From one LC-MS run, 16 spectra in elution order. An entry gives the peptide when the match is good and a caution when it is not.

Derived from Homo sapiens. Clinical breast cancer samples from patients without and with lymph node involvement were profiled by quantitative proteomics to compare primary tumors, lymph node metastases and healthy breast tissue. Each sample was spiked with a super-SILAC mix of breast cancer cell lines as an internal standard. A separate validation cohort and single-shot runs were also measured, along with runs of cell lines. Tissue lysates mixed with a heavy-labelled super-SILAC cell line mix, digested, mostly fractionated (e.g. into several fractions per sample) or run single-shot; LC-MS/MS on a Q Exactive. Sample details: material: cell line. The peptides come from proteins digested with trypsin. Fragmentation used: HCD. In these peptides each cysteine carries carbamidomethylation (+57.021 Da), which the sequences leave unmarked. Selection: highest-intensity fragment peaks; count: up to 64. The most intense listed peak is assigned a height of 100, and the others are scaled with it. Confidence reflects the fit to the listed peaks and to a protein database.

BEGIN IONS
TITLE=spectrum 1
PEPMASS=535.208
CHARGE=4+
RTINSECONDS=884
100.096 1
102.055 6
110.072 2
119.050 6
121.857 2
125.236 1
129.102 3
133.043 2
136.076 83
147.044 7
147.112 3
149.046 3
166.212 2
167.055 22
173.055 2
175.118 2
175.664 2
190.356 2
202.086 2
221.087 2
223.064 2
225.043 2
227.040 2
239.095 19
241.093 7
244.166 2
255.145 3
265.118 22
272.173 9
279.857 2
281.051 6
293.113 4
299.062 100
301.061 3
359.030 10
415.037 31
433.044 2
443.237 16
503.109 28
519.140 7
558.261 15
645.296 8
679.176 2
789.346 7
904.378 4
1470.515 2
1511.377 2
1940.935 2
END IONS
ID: YEEDCEDRHDGSSN(+0.98)GNPR
Probability correct: 90%
Close rivals: none
Peak identities: {"y1+": 175.118, "y2+": 272.173, "y4+": 443.237, "y5+": 558.261, "y6+": 645.296, "y8+": 789.346, "y9+": 904.378, "b2+": 293.113, "y2-NH3+": 255.145, "a2+": 265.118, "imm(E)": 102.055, "imm(H)": 110.072, "imm(C(cam))": 133.043, "imm(Y)": 136.076}

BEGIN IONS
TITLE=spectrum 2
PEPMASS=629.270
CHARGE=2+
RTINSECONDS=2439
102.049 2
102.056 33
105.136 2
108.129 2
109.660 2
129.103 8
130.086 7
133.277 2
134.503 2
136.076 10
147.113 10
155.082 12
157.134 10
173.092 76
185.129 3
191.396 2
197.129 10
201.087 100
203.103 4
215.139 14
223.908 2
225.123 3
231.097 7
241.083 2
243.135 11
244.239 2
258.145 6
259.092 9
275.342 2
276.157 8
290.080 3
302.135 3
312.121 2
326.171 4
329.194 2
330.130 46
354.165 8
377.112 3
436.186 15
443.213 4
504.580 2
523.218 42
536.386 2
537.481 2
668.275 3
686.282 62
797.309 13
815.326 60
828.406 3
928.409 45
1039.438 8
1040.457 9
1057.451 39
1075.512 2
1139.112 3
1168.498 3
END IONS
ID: AEELEYSCEK
Probability correct: 99%
Close rivals: none
Peak identities: {"y1+": 147.113, "y2+": 276.157, "y3+": 436.186, "y4+": 523.218, "y5+": 686.282, "y6+": 815.326, "y7+": 928.409, "y8+": 1057.451, "b2+": 201.087, "b3+": 330.130, "b4+": 443.213, "y1-H2O+": 129.103, "y1-NH3+": 130.086, "y2-H2O+": 258.145, "y5-H2O+": 668.275, "y6-H2O+": 797.309, "y8-H2O+": 1039.438, "b3-H2O+": 312.121, "a2+": 173.092, "a3+": 302.135, "internal EL-CO": 215.139, "internal EL-H2O": 225.123, "internal EE-CO": 231.097, "internal EE-H2O": 241.083, "internal EL": 243.135, "internal EE": 259.092, "internal CE": 290.080, "internal SCE": 377.112, "imm(E)": 102.056, "imm(Y)": 136.076}

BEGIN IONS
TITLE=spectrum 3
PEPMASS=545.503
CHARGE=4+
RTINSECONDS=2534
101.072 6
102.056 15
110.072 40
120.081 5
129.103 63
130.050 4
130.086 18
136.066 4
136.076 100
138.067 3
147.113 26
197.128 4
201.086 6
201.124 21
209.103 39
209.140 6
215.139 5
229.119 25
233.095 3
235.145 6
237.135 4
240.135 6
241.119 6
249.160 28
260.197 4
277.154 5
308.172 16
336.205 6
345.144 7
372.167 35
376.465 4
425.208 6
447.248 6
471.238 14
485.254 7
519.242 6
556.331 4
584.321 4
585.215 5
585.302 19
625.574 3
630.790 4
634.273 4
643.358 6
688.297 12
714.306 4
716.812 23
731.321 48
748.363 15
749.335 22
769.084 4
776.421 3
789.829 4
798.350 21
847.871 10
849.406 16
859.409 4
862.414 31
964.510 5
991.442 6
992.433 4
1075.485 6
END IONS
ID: LYAHVYGN(+0.98)GQSEKPDENEK
Probability correct: 98%
Close rivals: none
Peak identities: {"y1+": 147.113, "y4+": 519.242, "y5+": 634.273, "y6+": 731.321, "y7+": 859.409, "y9+": 1075.485, "y11++": 630.790, "y12++": 688.297, "y13++": 716.812, "y14++": 798.350, "y15++": 847.871, "b2+": 277.154, "b4+": 485.254, "b5+": 584.321, "y1-H2O+": 129.103, "y1-NH3+": 130.086, "y6-NH3+": 714.306, "y14-NH3++": 789.829, "a2+": 249.160, "internal AH": 209.103, "internal HV-CO": 209.140, "internal HV": 237.135, "internal AHV": 308.172, "internal YAH": 372.167, "internal YAHV": 471.238, "internal PDENE": 585.215, "imm(Q)": 101.072, "imm(E)": 102.056, "imm(H)": 110.072, "imm(Y)": 136.076}

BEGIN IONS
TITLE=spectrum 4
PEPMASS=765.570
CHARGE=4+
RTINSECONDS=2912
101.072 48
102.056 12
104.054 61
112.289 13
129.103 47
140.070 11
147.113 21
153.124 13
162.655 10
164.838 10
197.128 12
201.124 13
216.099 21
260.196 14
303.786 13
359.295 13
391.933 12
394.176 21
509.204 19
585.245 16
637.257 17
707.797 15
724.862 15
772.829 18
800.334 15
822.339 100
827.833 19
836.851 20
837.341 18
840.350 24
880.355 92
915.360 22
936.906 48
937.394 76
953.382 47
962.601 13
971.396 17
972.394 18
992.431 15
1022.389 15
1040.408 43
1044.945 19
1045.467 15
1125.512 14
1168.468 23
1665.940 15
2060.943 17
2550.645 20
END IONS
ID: ETQTHENMSQLSEEEQNKDYQDCSK with an M+1 precursor
Probability correct: 50%
Close rivals: ETQTHENMSQ(+0.98)LSEEEQNKDYQDCSK (30%); ETQTHENMSQLSEEEQN(+0.98)KDYQDCSK (5%)
Peak identities for the leading candidate: {"y1+": 147.113, "y3+": 394.176, "y4+": 509.204, "y5+": 637.257, "y6+": 800.334, "y7+": 915.360, "y11++": 707.797, "y13++": 836.851, "y14++": 880.355, "y15++": 936.906, "b7+": 840.350, "b8+": 971.396, "y1-H2O+": 129.103, "y13-H2O++": 827.833, "y16-NH3++": 992.431, "b7-H2O+": 822.339, "b8-H2O+": 953.382, "b9-H2O+": 1040.408, "b10-H2O+": 1168.468, "a1+": 102.056, "internal LS": 201.124, "internal SQ": 216.099, "imm(Q)": 101.072, "imm(M)": 104.054, "b8+ M+1": 972.394}

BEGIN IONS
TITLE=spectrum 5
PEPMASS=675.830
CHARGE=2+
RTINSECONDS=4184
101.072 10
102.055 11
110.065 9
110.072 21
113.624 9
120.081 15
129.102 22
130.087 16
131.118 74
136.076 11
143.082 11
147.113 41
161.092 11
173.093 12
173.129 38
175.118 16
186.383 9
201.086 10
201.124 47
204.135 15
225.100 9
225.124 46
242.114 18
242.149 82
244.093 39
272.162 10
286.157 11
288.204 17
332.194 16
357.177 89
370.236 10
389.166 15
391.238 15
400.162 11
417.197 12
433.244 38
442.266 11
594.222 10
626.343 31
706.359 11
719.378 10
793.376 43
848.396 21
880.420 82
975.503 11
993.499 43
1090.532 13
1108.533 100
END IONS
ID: LQDLSSCITQGK with an M+1 precursor
Probability correct: 90%
Close rivals: none
Peak identities: {"y1+": 147.113, "y2+": 204.135, "y3+": 332.194, "y4+": 433.244, "y6+": 706.359, "y7+": 793.376, "y8+": 880.420, "y9+": 993.499, "y10+": 1108.533, "b2+": 242.149, "b3+": 357.177, "y1-H2O+": 129.102, "y1-NH3+": 130.087, "y9-H2O+": 975.503, "y10-H2O+": 1090.532, "b2-NH3+": 225.124, "internal LS-CO": 173.129, "internal LS": 201.124, "internal QD": 244.093, "imm(Q)": 101.072}

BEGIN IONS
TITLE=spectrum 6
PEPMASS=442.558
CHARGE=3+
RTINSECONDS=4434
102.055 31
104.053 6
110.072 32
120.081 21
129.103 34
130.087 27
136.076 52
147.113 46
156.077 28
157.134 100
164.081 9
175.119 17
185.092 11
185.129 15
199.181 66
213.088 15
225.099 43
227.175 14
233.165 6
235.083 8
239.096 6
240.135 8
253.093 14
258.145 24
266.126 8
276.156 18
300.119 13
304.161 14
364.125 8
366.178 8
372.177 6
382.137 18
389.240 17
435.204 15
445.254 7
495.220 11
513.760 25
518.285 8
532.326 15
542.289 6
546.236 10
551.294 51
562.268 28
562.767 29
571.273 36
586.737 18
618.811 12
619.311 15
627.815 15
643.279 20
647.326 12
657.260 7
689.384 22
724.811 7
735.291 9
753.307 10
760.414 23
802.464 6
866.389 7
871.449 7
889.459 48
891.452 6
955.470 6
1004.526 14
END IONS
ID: ALN(+0.98)HEIEELEK
Probability correct: 99%
Close rivals: none
Peak identities: {"y1+": 147.113, "y2+": 276.156, "y3+": 389.240, "y4+": 518.285, "y5+": 647.326, "y6+": 760.414, "y7+": 889.459, "y8++": 513.760, "y9++": 571.273, "y10++": 627.815, "b2+": 185.129, "y1-H2O+": 129.103, "y1-NH3+": 130.087, "y2-H2O+": 258.145, "y7-H2O+": 871.449, "y9-H2O++": 562.268, "y10-H2O++": 618.811, "a2+": 157.134, "internal N(+0.98)H-CO": 225.099, "internal N(+0.98)H": 253.093, "internal N(+0.98)HE-H2O": 364.125, "internal LN(+0.98)H": 366.178, "internal EIE": 372.177, "internal N(+0.98)HE": 382.137, "internal LN(+0.98)HE": 495.220, "imm(E)": 102.055, "imm(H)": 110.072, "y9-H2O++ M+1": 562.767, "y10-H2O++ M+1": 619.311}

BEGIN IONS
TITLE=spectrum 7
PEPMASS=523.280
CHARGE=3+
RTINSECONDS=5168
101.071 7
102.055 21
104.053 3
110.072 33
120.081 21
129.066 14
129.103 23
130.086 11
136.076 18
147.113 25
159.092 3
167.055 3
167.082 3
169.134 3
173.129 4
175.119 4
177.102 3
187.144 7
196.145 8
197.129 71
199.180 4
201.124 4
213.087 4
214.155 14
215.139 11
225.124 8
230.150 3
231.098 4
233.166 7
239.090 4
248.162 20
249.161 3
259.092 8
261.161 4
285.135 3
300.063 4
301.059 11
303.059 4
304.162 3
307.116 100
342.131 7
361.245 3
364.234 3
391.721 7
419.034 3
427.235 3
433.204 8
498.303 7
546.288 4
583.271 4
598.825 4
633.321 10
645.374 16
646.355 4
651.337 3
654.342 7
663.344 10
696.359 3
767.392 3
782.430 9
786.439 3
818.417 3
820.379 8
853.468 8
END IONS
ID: QIEETLAHFHLTK with an M+1 precursor
Probability correct: 90%
Close rivals: none
Peak identities: {"y1+": 147.113, "y2+": 248.162, "y3+": 361.245, "y4+": 498.303, "y5+": 645.374, "y6+": 782.430, "y6++": 391.721, "y7+": 853.468, "y7++": 427.235, "y10++": 598.825, "y11++": 663.344, "y1-H2O+": 129.103, "y1-NH3+": 130.086, "y2-H2O+": 230.150, "y11-H2O++": 654.342, "b2-NH3+": 225.124, "b5-H2O+": 583.271, "b6-H2O+": 696.359, "b7-H2O+": 767.392, "b11-H2O++": 651.337, "a1+": 101.071, "a2+": 214.155, "imm(E)": 102.055, "imm(H)": 110.072, "imm(F)": 120.081}

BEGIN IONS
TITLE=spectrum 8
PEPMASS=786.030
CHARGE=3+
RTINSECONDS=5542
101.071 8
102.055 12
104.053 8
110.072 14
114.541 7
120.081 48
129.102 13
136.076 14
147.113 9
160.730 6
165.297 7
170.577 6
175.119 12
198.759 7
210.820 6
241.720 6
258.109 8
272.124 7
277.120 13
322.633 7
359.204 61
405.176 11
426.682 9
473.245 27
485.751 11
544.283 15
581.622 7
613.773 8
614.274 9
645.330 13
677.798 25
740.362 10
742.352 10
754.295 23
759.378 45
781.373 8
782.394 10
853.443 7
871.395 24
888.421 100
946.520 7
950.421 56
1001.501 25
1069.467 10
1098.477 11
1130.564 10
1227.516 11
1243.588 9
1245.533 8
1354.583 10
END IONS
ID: KHEDDEPVFEQIENTANPSR with an M+1 precursor
Probability correct: 85%
Close rivals: KHEDDEPVFEQ(+0.98)IENTANPSR (5%)
The 1 Da shift has two readings: isotope or deamidation.
Peak identities for the leading candidate: {"y1+": 175.119, "y3+": 359.204, "y4+": 473.245, "y5+": 544.283, "y6+": 645.330, "y7+": 759.378, "y8+": 888.421, "y9+": 1001.501, "b6+": 754.295, "b8+": 950.421, "b10++": 613.773, "b11+": 1354.583, "b11++": 677.798, "y7-NH3+": 742.352, "y8-NH3+": 871.395, "internal EQ": 258.109, "internal FE": 277.120, "internal FEQ": 405.176, "imm(Q)": 101.071, "imm(E)": 102.055, "imm(H)": 110.072, "imm(F)": 120.081, "b10++ M+1": 614.274}

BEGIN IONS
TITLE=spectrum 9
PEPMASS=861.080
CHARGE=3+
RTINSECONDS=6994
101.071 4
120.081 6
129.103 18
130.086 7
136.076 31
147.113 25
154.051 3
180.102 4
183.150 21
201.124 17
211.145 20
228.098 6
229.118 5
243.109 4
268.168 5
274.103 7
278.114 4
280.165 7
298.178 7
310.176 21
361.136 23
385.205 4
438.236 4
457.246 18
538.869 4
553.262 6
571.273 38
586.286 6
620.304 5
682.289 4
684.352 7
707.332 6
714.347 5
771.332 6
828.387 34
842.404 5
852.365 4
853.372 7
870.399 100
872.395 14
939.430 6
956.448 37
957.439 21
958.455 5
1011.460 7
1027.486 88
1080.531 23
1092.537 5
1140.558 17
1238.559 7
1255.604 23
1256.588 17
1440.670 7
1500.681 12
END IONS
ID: YSDKYNVPISSADIAQNQEFYK with an M+1 precursor
Probability correct: 90%
Close rivals: none
Peak identities: {"y1+": 147.113, "y2+": 310.176, "y3+": 457.246, "y4+": 586.286, "y5+": 714.347, "y6+": 828.387, "y7+": 956.448, "y8+": 1027.486, "y9+": 1140.558, "y10+": 1255.604, "y12++": 707.332, "y13+": 1500.681, "b6+": 771.332, "b7+": 870.399, "b9+": 1080.531, "b13+": 1440.670, "y1-H2O+": 129.103, "y1-NH3+": 130.086, "y7-NH3+": 939.430, "y10-NH3+": 1238.559, "b7-NH3+": 853.372, "a7+": 842.404, "internal PI-CO": 183.150, "internal IS": 201.124, "internal PI": 211.145, "internal DI": 229.118, "internal QN": 243.109, "internal SAD": 274.103, "internal YN": 278.114, "internal PIS-H2O": 280.165, "internal PIS": 298.178, "internal SSAD": 361.136, "internal PISS": 385.205, "internal PISSAD": 571.273, "imm(Q)": 101.071, "imm(F)": 120.081, "imm(Y)": 136.076}

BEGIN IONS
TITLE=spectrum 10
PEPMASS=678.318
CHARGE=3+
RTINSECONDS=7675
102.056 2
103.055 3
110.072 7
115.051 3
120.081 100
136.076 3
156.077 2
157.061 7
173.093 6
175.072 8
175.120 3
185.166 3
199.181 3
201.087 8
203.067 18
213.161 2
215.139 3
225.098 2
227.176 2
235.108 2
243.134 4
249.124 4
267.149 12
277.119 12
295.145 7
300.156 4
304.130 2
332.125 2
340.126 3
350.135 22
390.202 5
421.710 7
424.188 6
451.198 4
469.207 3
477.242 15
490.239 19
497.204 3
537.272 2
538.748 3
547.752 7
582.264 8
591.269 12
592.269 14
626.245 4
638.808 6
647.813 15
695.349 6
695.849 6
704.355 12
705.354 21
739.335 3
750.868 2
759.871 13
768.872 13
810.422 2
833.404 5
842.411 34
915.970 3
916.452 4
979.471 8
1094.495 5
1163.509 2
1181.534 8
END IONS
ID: SDFFELLSN(+0.98)HHLDSQSR
Probability correct: 99%
Close rivals: none
Peak identities: {"y1+": 175.120, "y4+": 477.242, "y5+": 592.269, "y6+": 705.354, "y7+": 842.411, "y7++": 421.710, "y8+": 979.471, "y8++": 490.239, "y9+": 1094.495, "y9++": 547.752, "y10+": 1181.534, "y10++": 591.269, "y11++": 647.813, "y12++": 704.355, "y13++": 768.872, "b2+": 203.067, "b3+": 350.135, "b4+": 497.204, "b5+": 626.245, "b6+": 739.335, "y9-H2O++": 538.748, "y10-H2O+": 1163.509, "y10-H2O++": 582.264, "y11-H2O++": 638.808, "y12-H2O++": 695.349, "y13-H2O++": 759.871, "y14-H2O++": 833.404, "b3-H2O+": 332.125, "a2+": 175.072, "a4+": 469.207, "internal LL-CO": 199.181, "internal EL-CO": 215.139, "internal LL": 227.176, "internal EL": 243.134, "internal FE-CO": 249.124, "internal FF-CO": 267.149, "internal FE": 277.119, "internal FF": 295.145, "internal SN(+0.98)H": 340.126, "internal FEL": 390.202, "internal FFE": 424.188, "internal FFEL": 537.272, "imm(E)": 102.056, "imm(H)": 110.072, "imm(F)": 120.081, "y12-H2O++ M+1": 695.849}

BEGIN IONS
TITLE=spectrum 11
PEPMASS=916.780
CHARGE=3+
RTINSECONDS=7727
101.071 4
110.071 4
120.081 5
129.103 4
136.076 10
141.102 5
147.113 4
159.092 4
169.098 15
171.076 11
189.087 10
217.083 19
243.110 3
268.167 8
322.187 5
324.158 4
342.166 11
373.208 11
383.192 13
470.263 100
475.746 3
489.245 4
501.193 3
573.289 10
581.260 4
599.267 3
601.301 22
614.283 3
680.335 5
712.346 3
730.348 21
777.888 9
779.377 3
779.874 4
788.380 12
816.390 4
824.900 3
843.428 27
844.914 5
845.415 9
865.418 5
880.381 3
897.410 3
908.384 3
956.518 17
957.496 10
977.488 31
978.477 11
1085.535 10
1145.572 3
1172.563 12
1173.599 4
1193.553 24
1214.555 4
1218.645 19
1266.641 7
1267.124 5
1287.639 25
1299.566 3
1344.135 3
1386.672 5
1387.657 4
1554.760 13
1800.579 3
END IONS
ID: TDPGTATNHQGLPAVDSEILEMPPEK with an M+1 precursor
Probability correct: 90%
Close rivals: none
Peak identities: {"y1+": 147.113, "y3+": 373.208, "y4+": 470.263, "y5+": 601.301, "y6+": 730.348, "y7+": 843.428, "y8+": 956.518, "y9+": 1085.535, "y11+": 1287.639, "y12+": 1386.672, "y14+": 1554.760, "y14++": 777.888, "b2+": 217.083, "b12+": 1193.553, "b16++": 788.380, "y1-H2O+": 129.103, "y6-H2O+": 712.346, "b16-H2O++": 779.377, "b16-NH3++": 779.874, "a2+": 189.087, "internal PA-CO": 141.102, "internal PA": 169.098, "internal GLP": 268.167, "internal PPE": 324.158, "internal PAVD": 383.192, "internal PAVDSE": 599.267, "imm(Q)": 101.071, "imm(H)": 110.071}

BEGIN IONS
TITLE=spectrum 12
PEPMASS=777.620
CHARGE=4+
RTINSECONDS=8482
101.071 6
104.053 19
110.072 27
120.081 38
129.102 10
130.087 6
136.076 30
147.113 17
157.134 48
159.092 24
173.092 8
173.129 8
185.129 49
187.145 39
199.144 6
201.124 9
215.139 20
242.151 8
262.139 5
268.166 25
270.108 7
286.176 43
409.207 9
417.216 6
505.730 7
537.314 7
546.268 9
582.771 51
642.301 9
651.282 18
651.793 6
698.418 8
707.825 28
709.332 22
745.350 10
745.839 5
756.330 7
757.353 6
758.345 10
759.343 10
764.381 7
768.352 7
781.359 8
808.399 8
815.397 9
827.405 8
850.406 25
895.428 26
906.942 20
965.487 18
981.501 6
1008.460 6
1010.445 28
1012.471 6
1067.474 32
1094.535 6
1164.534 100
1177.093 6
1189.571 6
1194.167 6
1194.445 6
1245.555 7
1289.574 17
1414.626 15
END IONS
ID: LATLMSTEEGRPHFELMPGN(+0.98)SVYHFDK
Probability correct: 99%
Close rivals: none
Peak identities: {"y1+": 147.113, "y2+": 262.139, "y3+": 409.207, "y4+": 546.268, "y5+": 709.332, "y6+": 808.399, "y7+": 895.428, "y8+": 1010.445, "y8++": 505.730, "y9+": 1067.474, "y10+": 1164.534, "y10++": 582.771, "y22++": 1289.574, "b2+": 185.129, "b3+": 286.176, "b11+": 1189.571, "b15++": 850.406, "b16++": 906.942, "y1-H2O+": 129.102, "y1-NH3+": 130.087, "b3-H2O+": 268.166, "b18-NH3++": 1012.471, "a2+": 157.134, "internal AT": 173.092, "internal TL-CO": 187.145, "internal TL": 215.139, "internal PGN(+0.98)": 270.108, "internal ATLM": 417.216, "imm(M)": 104.053, "imm(H)": 110.072, "imm(F)": 120.081, "imm(Y)": 136.076}

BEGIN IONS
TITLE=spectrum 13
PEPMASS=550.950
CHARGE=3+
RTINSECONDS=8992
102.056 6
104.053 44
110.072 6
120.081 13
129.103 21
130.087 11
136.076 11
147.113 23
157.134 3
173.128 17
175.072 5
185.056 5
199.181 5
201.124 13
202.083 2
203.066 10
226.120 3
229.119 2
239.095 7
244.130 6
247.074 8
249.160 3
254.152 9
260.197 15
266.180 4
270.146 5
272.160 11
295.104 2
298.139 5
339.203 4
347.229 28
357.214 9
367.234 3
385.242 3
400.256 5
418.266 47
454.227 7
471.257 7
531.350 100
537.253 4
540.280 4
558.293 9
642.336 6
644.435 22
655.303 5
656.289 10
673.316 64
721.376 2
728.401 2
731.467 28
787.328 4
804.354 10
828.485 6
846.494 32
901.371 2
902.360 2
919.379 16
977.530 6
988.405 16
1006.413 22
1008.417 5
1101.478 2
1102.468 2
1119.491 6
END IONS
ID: KDLNSDMDSILASLK with an M+1 precursor
Probability correct: 90%
Close rivals: none
Peak identities: {"y1+": 147.113, "y2+": 260.197, "y3+": 347.229, "y4+": 418.266, "y5+": 531.350, "y5++": 266.180, "y6+": 644.435, "y7+": 731.467, "y8+": 846.494, "y9+": 977.530, "b2+": 244.130, "b3+": 357.214, "b4+": 471.257, "b5+": 558.293, "b6+": 673.316, "b7+": 804.354, "b8+": 919.379, "b9+": 1006.413, "b10+": 1119.491, "y1-H2O+": 129.103, "y1-NH3+": 130.087, "y4-H2O+": 400.256, "y4-NH3++": 201.124, "y8-H2O+": 828.485, "b2-H2O+": 226.120, "b3-H2O+": 339.203, "b4-NH3+": 454.227, "b5-H2O+": 540.280, "b6-H2O+": 655.303, "b6-NH3+": 656.289, "b7-NH3+": 787.328, "b8-H2O+": 901.371, "b8-NH3+": 902.360, "b9-H2O+": 988.405, "b10-H2O+": 1101.478, "b10-NH3+": 1102.468, "internal SD-CO": 175.072, "internal SD-H2O": 185.056, "internal NS": 202.083, "internal SD": 203.066, "internal DL": 229.119, "internal DM": 247.074, "internal LAS-H2O": 254.152, "internal LAS": 272.160, "internal SILA": 385.242, "imm(M)": 104.053}

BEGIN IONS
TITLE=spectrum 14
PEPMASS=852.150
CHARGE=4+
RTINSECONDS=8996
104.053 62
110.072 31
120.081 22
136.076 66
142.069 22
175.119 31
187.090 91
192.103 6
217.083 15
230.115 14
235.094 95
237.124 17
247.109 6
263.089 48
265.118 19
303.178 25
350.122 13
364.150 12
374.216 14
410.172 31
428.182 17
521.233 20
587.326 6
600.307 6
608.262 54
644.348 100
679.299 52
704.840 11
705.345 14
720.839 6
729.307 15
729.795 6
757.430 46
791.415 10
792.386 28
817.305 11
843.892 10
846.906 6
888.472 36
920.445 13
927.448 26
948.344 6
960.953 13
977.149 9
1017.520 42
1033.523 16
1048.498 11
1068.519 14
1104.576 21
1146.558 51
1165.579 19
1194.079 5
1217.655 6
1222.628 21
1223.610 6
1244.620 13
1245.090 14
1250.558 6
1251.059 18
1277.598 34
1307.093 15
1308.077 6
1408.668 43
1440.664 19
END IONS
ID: MMSEFPGHTGPVNVVEFHPNEYLLASGSSDR with an M+1 precursor
Probability correct: 90%
Close rivals: none
Peak identities: {"y1+": 175.119, "y5+": 521.233, "y6+": 608.262, "y7+": 679.299, "y8+": 792.386, "y10+": 1068.519, "y13+": 1408.668, "y13++": 704.840, "y15++": 846.906, "y17++": 960.953, "y21++": 1165.579, "y22++": 1194.079, "y23++": 1244.620, "b2+": 263.089, "b3+": 350.122, "b22++": 1250.558, "b23++": 1307.093, "a2+": 235.094, "internal SE": 217.083, "internal SEF": 364.150, "imm(M)": 104.053, "imm(H)": 110.072, "imm(F)": 120.081, "imm(Y)": 136.076, "y13++ M+1": 705.345, "b22++ M+1": 1251.059}

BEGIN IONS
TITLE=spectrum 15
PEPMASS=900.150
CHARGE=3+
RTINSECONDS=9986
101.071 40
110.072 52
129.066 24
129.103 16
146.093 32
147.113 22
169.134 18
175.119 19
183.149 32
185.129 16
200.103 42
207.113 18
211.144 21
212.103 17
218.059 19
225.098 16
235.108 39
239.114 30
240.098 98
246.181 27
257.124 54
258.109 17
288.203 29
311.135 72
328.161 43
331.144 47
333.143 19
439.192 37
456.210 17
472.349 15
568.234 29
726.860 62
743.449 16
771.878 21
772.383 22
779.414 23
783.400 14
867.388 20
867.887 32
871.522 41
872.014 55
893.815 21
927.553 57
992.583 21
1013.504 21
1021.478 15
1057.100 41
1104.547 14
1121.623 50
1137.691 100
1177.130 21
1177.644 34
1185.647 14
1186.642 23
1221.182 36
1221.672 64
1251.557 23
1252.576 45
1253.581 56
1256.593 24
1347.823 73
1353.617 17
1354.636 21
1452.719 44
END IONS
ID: Q(+0.98)QAQEEELGISHPIPLPSAAELLVK
Probability correct: 55%
Close rivals: QQAQ(+0.98)EEELGISHPIPLPSAAELLVK (30%); QQAQEEELGISHPIPLPSAAELLVK with an M+1 precursor (15%)
Peak identities for the leading candidate: {"y1+": 147.113, "y2+": 246.181, "y4+": 472.349, "y9+": 927.553, "y11+": 1137.691, "y13+": 1347.823, "y17++": 871.522, "y19++": 992.583, "y20++": 1057.100, "y21++": 1121.623, "y22++": 1185.647, "y23++": 1221.182, "b2+": 258.109, "y1-H2O+": 129.103, "y22-NH3++": 1177.130, "b2-H2O+": 240.098, "b3-H2O+": 311.135, "b4-H2O+": 439.192, "b5-H2O+": 568.234, "b14-H2O++": 772.383, "internal QAQ": 328.161, "internal PSAAE": 456.210, "imm(Q)": 101.071, "imm(H)": 110.072}

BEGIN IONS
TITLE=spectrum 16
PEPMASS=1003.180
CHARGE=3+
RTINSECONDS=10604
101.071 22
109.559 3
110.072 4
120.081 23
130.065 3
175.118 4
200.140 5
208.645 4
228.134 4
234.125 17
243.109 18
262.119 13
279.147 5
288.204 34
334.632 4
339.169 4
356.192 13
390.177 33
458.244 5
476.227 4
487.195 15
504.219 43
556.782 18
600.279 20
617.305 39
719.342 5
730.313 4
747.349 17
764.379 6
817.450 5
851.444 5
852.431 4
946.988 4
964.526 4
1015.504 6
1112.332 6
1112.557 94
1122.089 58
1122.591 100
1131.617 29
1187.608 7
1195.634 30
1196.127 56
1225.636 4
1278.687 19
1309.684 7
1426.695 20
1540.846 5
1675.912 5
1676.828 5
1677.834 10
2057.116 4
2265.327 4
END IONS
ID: NFQNIFPPSATLHLSN(+0.98)IPPSVAEEDLR
Probability correct: 80%
Close rivals: NFQNIFPPSATLHLSNIPPSVAEEDLR with an M+1 precursor (5%)
Peak identities for the leading candidate: {"y1+": 175.118, "y2+": 288.204, "y9+": 1015.504, "y10+": 1112.557, "y10++": 556.782, "y11+": 1225.636, "y15+": 1677.834, "y21++": 1122.591, "y22++": 1196.127, "y24++": 1309.684, "b2+": 262.119, "b3+": 390.177, "b4+": 504.219, "b5+": 617.305, "b6+": 764.379, "y22-NH3++": 1187.608, "b4-NH3+": 487.195, "b5-NH3+": 600.279, "b6-NH3+": 747.349, "a2+": 234.125, "a4+": 476.227, "internal NI-CO": 200.140, "internal NI": 228.134, "internal QN": 243.109, "internal QNI": 356.192, "imm(Q)": 101.071, "imm(H)": 110.072, "imm(F)": 120.081}